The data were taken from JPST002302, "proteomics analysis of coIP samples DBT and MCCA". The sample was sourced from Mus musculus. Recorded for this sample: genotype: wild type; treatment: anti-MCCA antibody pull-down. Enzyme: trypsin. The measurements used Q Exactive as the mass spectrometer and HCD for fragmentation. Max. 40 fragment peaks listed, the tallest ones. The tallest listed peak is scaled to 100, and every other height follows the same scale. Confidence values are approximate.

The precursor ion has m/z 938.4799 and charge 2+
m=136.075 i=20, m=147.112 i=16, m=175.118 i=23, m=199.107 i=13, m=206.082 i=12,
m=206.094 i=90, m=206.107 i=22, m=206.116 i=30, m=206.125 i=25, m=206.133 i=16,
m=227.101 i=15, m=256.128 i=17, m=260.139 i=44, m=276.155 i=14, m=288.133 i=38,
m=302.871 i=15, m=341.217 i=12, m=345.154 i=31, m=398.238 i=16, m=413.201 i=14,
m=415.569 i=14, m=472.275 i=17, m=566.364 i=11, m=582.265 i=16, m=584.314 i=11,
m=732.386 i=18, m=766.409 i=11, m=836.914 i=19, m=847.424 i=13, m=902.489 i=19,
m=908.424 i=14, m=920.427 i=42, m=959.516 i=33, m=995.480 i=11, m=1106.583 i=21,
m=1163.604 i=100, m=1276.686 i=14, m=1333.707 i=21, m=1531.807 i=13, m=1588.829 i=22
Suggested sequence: [Delta:H(2)C(2)]-NFGPTGIGFGGLTQQVEK
Conf.: fairly high
Monoisotopic mass: 1874.9527 Da
Error: -4.0 ppm
Protein: Cysteine and glycine-rich protein 3 (Csrp3, P50462)
Precursor neutral mass: 1874.945 Da
Residues whose order the peaks leave open: N1-F2, P4-T5, G11-L12, T13-V16
Annotation:
147.112 → y1
276.155 → y2
732.386 → y6
902.489 → y8
959.516 → y9
1106.583 → y10
1163.604 → y11
1276.686 → y12
1333.707 → y13
1531.807 → y15
766.409 → y15(2+)
1588.829 → y16
288.133 → b2
345.154 → b3
582.265 → b6-H2O
260.139 → a2
199.107 → PT internal
256.128 → GPT internal